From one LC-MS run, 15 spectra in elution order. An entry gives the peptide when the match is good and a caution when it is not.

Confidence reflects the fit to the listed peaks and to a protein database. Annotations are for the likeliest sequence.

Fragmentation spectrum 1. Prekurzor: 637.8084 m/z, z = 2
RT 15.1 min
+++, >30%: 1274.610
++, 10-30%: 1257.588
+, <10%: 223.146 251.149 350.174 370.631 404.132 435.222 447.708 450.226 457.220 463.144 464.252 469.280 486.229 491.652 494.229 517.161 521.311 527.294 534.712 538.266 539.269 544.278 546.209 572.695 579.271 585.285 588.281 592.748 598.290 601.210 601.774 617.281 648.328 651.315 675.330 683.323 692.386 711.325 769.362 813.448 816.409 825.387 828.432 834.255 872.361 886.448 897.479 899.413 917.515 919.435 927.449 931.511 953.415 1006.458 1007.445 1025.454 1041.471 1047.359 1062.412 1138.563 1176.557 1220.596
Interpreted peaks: y4 = 450.23, y9 = 953.42, b2 +HL = 251.15, b5 +ASE = 538.27, b8 +VGM = 825.39, b10 +SE = 1041.47, y10-H2O = 1006.46, y10-NH3 = 1007.45, b9-H2O²⁺ = 447.71, precursor = 1274.61
Best candidate: HLASEVGMSESK (prob. 90%)
Precursor error: +3.9 ppm
Intensity explained: 41%
Measured neutral mass: 1273.602 Da

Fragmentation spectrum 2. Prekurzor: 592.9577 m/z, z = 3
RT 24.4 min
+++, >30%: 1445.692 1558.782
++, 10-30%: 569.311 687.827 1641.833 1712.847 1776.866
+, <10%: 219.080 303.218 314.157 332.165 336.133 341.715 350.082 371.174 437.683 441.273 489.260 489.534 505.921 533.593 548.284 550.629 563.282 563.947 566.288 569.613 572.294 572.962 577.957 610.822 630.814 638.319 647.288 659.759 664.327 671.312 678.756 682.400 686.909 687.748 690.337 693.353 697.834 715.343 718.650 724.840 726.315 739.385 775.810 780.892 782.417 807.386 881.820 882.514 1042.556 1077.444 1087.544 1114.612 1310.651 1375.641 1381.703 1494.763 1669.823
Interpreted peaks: y2 +KR = 303.22, y4 +EH = 569.31, y5 +I = 682.40, y7 +SL = 882.51, y8 +C(+57.02) = 1042.56, y10²⁺ +M(+15.99)A = 630.81, y11²⁺ +N = 687.83, y12 +A = 1445.69, y13 +L = 1558.78, b2 +AM(+15.99) = 219.08, b3 +L = 332.17, y9-H2O²⁺ = 548.28, y12-CH4SO = 1381.70, b3-H2O = 314.16, b10-H2O = 1077.44, precursor = 1776.87
Best candidate: AM(+15.99)LANM(+15.99)AC(+57.02)SLIEHKR (prob. 99%)
Precursor error: +1.8 ppm
Intensity explained: 57%
Measured neutral mass: 1775.851 Da

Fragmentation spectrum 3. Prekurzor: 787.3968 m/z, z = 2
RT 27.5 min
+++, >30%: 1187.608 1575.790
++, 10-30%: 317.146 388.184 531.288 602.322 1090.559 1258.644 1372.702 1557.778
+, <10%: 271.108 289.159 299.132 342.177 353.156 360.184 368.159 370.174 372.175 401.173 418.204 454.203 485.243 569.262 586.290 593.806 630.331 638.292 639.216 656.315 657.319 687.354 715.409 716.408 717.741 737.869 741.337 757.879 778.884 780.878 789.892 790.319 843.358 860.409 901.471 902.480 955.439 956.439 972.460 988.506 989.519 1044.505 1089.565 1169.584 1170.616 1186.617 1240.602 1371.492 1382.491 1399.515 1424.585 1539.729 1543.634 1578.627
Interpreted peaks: y2 +NR = 289.16, y3 +E = 418.20, y4 +L = 531.29, y5 +A = 602.32, y6 +L = 715.41, y8 +DA = 901.47, y9 +S = 988.51, y10 +T = 1089.57, y11 +P = 1186.62, y11²⁺ = 593.81, b3 +TTN = 317.15, b4 +A = 388.18, b5 +P = 485.24, b6 +T = 586.29, b10 = 972.46, y3-NH3 = 401.17, y11-NH3 = 1169.58, y12-NH3 = 1240.60, b3-H2O = 299.13, b4-H2O = 370.17, b6-NH3 = 569.26, b10-NH3 = 955.44, precursor-NH3²⁺ = 778.88
Best candidate: TTNAPTSDALALENR (prob. 99%)
Precursor error: +3.0 ppm
Intensity explained: 31%
Measured neutral mass: 1572.779 Da

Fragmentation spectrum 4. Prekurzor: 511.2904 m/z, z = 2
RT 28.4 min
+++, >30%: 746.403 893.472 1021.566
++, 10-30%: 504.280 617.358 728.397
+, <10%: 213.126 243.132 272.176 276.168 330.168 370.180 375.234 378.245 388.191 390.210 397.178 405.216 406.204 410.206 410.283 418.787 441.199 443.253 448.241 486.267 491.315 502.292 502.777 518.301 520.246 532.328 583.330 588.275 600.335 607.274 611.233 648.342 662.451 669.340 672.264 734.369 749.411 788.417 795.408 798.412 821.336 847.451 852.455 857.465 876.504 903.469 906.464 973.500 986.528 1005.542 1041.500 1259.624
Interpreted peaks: y3 +SLR = 375.23, y4 +E = 504.28, y5 +L = 617.36, y6 +E = 746.40, y7 +F = 893.47, b2 +KF = 276.17, b3 +E = 405.22, b4 +L = 518.30, b6 +ES = 734.37, b7 +L = 847.45, y4-H2O = 486.27, y5-NH3 = 600.34, y6-H2O = 728.40, b3-NH3 = 388.19, precursor-H2O²⁺ = 502.29, precursor-NH3²⁺ = 502.78, precursor = 1021.57, internal EL = 243.13, internal LES = 330.17
Best candidate: KFELESLR (prob. 99%)
Precursor error: +5.7 ppm
Intensity explained: 81%
Measured neutral mass: 1020.566 Da

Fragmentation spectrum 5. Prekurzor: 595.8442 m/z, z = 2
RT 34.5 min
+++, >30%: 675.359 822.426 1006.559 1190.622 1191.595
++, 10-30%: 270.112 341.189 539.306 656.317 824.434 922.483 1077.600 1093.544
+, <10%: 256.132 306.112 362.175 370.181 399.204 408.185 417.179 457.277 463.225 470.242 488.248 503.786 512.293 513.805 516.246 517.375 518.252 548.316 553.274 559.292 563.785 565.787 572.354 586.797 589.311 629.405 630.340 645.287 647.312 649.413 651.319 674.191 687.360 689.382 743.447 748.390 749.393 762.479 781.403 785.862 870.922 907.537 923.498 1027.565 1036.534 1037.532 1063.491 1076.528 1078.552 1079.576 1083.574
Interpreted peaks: y5 = 649.41, y6 +L = 762.48, y8 +DE = 1006.56, y8²⁺ = 503.79, y9 +A = 1077.60, y9²⁺ = 539.31, b6 = 656.32, b9-NH3 = 1027.57
Best candidate: IADELNIFKK (prob. 90%)
Precursor error: +2.7 ppm
Intensity explained: 14%
Measured neutral mass: 1189.674 Da

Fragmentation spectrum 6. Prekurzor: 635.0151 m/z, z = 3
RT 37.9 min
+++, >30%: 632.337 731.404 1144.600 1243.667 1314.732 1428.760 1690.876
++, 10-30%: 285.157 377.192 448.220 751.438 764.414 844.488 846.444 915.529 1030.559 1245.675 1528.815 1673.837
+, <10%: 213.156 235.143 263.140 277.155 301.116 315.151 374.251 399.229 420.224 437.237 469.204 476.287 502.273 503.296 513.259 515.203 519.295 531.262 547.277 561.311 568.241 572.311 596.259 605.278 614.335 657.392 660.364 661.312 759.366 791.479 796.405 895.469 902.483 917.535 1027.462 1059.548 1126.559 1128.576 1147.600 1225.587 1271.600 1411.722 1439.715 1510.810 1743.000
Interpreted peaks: y3 +AKR = 374.25, y4 +E = 503.30, y5 +E = 632.34, y6 +V = 731.40, y7 +L = 844.49, y8 +A = 915.53, y9 +D = 1030.56, y10 +N = 1144.60, y11 +V = 1243.67, y13 +NA = 1428.76, y14²⁺ +V = 764.41, y15 +Y = 1690.88, y16²⁺ +I = 902.48, b2 +VI = 213.16, b6 = 660.36, b10 = 1059.55, y5-H2O = 614.34, y13-NH3 = 1411.72, y15-NH3 = 1673.84, b5-NH3 = 572.31, internal YV-CO = 235.14, internal YV = 263.14, internal IY = 277.16, internal VNA = 285.16, internal NDA = 301.12, internal YVNA = 448.22
Best candidate: VIYVNAVNDALVEEAKR (prob. 99%)
Precursor error: +1.3 ppm
Intensity explained: 66%
Measured neutral mass: 1902.023 Da

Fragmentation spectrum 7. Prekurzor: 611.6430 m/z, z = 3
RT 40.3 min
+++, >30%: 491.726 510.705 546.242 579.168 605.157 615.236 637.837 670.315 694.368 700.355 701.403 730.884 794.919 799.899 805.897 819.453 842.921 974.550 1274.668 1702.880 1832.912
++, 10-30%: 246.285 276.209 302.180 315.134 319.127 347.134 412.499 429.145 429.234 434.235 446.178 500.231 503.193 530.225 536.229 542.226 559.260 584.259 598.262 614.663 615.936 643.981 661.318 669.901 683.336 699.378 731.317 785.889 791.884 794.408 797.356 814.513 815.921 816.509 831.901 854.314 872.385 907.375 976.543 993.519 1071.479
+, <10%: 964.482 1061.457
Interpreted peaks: y7 = 814.51, y8 +C(+57.02) = 974.55, y10 +WN = 1274.67, y10²⁺ = 637.84, y11²⁺ +I = 694.37, y13²⁺ +EA = 794.41, b4 = 446.18, b5 +I = 559.26, y13-NH3²⁺ = 785.89, y14-NH3²⁺ = 842.92, b4-NH3 = 429.15, b5-NH3 = 542.23, a3 = 347.13, precursor = 1832.91, internal NEA = 315.13
Best candidate: MNEAIWNC(+57.02)LPESLKK (prob. 90%)
Precursor error: +6.0 ppm
Intensity explained: 29%
Measured neutral mass: 1831.907 Da

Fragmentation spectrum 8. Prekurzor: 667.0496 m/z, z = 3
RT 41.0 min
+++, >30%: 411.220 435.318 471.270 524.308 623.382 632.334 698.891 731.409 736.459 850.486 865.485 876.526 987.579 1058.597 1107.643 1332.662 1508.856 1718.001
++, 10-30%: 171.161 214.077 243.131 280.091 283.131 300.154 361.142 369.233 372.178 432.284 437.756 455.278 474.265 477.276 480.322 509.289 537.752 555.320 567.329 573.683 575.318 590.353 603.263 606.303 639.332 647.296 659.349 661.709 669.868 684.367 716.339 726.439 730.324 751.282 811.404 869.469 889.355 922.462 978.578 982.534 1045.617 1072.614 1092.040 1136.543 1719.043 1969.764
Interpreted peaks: y4 = 474.27, y5 +T = 575.32, y6 +G = 632.33, y7 +V = 731.41, y9²⁺ +PI = 471.27, y16 = 1718.00, b9 = 987.58, b10 +A = 1058.60, y16-H2O²⁺ = 850.49, b15-NH3 = 1508.86, internal GLE = 300.15
Best candidate: (-17.03)-QAVPLIRPEAPIVGTGLER (prob. 90%)
Precursor error: +0.4 ppm
Intensity explained: 31%
Measured neutral mass: 1998.127 Da

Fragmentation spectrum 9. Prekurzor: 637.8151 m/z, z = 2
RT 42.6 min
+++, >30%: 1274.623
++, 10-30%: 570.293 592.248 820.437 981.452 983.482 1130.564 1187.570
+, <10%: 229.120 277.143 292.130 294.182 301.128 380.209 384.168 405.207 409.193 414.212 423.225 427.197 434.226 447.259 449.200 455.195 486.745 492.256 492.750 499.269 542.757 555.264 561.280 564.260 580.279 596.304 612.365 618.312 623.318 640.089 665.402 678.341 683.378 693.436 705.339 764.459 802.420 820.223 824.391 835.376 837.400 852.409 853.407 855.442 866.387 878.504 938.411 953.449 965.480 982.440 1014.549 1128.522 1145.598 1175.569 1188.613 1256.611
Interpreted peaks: y2 +FK = 294.18, y3 +E = 423.23, y4 +F = 570.29, y5 +L = 683.38, y6 +H = 820.44, y7²⁺ +Y = 492.26, y8 +F = 1130.56, b3 +SGF = 292.13, b4 +Y = 455.20, b5 +H = 592.25, b6 +L = 705.34, b7 +F = 852.41, b8 +E = 981.45, b9 +F = 1128.52, y3-H2O = 405.21, y6-H2O = 802.42, y7-H2O = 965.48, a4 = 427.20, a5 = 564.26, a8 = 953.45, precursor = 1274.62, internal YH = 301.13, internal YHL = 414.21, internal FYHL = 561.28
Best candidate: SGFYHLFEFK (prob. 99%)
Precursor error: +2.0 ppm
Intensity explained: 68%
Measured neutral mass: 1273.616 Da

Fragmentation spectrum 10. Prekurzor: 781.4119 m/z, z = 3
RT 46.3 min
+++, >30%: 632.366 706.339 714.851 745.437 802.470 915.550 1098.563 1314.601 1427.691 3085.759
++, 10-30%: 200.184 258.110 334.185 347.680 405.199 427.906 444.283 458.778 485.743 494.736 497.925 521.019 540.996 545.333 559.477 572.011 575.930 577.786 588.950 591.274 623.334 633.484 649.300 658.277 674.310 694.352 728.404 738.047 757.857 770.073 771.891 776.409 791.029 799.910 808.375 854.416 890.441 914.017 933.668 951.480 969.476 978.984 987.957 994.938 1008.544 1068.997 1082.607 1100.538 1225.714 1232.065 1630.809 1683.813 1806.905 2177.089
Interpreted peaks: y4 = 444.28, y5 +T = 545.33, y6 +S = 632.37, y7 +I = 745.44, y8 +G = 802.47, y9 +I = 915.55, b7 = 694.35, b7²⁺ = 347.68, b9 +FQ = 969.48, b12 +ETD = 1314.60, b13 +I = 1427.69, b21²⁺ = 1098.56, b9-H2O = 951.48, b11-H2O²⁺ = 591.27, b12-NH3²⁺ = 649.30, b17-H2O²⁺ = 890.44, internal QE = 258.11
Best candidate: HLLGSDAFQETDIIGISTPVTK (prob. 90%)
Precursor error: -1.1 ppm
Intensity explained: 43%
Measured neutral mass: 2341.214 Da

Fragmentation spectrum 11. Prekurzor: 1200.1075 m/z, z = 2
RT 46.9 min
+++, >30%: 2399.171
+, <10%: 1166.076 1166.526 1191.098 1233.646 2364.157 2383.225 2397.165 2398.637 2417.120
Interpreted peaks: y12 = 1233.65, b11 = 1166.53, precursor-H2O²⁺ = 1191.10, precursor = 2399.17
Best candidate: IGSDFSFNANIGASVTNTLTNQK (prob. 60%)
Measured neutral mass: 2398.200 Da

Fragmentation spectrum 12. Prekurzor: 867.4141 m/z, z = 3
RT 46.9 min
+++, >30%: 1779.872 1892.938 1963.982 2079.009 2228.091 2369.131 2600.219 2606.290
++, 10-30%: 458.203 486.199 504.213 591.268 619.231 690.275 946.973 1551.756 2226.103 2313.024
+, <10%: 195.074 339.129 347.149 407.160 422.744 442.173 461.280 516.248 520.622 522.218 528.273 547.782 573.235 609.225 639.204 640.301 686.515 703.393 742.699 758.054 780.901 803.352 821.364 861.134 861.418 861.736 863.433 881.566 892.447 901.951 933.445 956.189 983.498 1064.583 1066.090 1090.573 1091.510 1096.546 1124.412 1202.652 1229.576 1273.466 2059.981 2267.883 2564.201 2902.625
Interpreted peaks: y4 = 461.28, y6 +LE = 703.39, y9²⁺ +EVY = 547.78, y13 = 1551.76, y15 +EV = 1779.87, y16 +I = 1892.94, y16²⁺ = 946.97, y17 +A = 1963.98, y18 +D = 2079.01, y19 +F = 2226.10, b5 = 522.22, b8 +DAI = 821.36, b5-H2O = 504.21, b6-H2O = 619.23, b7-H2O = 690.28, b8-H2O = 803.35, precursor-H2O³⁺ = 861.42, precursor-NH3³⁺ = 861.74, precursor = 2600.22
Best candidate: ETGSFDAIEVDDNLEVYLEKGEK (prob. 90%)
Precursor error: +1.1 ppm
Intensity explained: 56%
Measured neutral mass: 2599.220 Da

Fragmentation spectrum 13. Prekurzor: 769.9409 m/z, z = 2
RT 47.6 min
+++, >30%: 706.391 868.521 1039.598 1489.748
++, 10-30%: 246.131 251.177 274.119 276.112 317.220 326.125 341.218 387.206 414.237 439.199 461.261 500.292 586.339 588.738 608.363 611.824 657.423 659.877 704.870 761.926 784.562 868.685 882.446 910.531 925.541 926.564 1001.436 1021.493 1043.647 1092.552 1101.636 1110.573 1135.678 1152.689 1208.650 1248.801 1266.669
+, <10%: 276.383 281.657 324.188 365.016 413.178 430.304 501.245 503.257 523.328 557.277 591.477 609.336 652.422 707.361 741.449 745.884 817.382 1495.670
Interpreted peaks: y3 +LGK = 317.22, y4 +L = 430.30, y6 +LN = 657.42, y8 +PN = 868.52, y9 +G = 925.54, y10 +N = 1039.60, y11 +I = 1152.69, b2 +IC(+57.02) = 274.12, b3 +I = 387.21, b4 +I = 500.29, b8 = 882.45, b10-NH3 = 1092.55, a2 = 246.13, internal IIN = 341.22, internal C(+57.02)IIN = 501.25
Best candidate: IC(+57.02)IINGPNLNLLGK (prob. 99%)
Precursor error: +1.4 ppm
Intensity explained: 35%
Measured neutral mass: 1537.867 Da

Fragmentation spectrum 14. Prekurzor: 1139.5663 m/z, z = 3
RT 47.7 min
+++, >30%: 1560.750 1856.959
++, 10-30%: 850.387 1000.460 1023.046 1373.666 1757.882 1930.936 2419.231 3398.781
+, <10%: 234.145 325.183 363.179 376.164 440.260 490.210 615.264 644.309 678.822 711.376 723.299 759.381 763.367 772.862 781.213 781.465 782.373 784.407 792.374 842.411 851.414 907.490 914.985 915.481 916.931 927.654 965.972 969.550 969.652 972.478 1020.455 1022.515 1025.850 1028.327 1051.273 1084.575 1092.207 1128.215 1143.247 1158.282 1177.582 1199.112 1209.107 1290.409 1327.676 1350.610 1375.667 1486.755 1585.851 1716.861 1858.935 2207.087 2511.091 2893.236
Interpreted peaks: y2 +SK = 234.15, y8 = 763.37, y9 +S = 850.39, y14 = 1350.61, y16 +PI = 1560.75, y18 +GV = 1716.86, y20 +VD = 1930.94, y20²⁺ = 965.97, y21²⁺ +I = 1022.52, y22 +Y = 2207.09, y24²⁺ +PL = 1209.11, b10 = 1000.46, b13 +PLY = 1373.67, b14 +I = 1486.76, b15 +V = 1585.85, b17 +DG = 1757.88, b18 +V = 1856.96, a10 = 972.48
Best candidate: GISSIGENNQPLYIVDGVPIDNTGLSNDSAAASK (prob. 90%)
Precursor error: +0.8 ppm
Intensity explained: 61%
Measured neutral mass: 3415.677 Da

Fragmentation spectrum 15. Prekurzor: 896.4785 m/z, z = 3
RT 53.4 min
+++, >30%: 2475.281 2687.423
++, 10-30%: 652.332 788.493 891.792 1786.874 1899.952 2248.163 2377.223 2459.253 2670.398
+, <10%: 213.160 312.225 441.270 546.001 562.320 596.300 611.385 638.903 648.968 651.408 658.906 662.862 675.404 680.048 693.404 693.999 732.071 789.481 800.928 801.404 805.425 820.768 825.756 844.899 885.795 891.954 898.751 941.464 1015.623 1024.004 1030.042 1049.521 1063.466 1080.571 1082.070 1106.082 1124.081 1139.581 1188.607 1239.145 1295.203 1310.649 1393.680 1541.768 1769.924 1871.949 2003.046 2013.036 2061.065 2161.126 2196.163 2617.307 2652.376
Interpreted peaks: y5 = 562.32, y6 +I = 675.40, y7 +I = 788.49, y9 +NI = 1015.62, y19²⁺ = 1030.04, y20²⁺ +T = 1080.57, y21²⁺ +S = 1124.08, y22²⁺ +E = 1188.61, y23 +V = 2475.28, b2 +VI = 213.16, b3 +V = 312.23, b4 +E = 441.27, b13 = 1310.65, b17 = 1786.87, b18 +I = 1899.95, b19 +I = 2013.04, b14-H2O = 1393.68, b18-H2O²⁺ = 941.46, a18 = 1871.95, precursor = 2687.42
Best candidate: VIVESTGEAHISSTFNNIIISLTNK (prob. 90%)
Precursor error: -1.5 ppm
Intensity explained: 51%
Measured neutral mass: 2686.414 Da

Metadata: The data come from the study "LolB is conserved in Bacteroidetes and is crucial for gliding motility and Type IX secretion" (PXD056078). The analysed material came from Flavobacterium johnsoniae. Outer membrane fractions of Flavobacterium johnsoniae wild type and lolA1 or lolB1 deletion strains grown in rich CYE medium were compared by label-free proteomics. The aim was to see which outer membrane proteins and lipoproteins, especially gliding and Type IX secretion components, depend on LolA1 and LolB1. Enzymatic digestion was performed using trypsin. Instrument of acquisition: timsTOF Pro.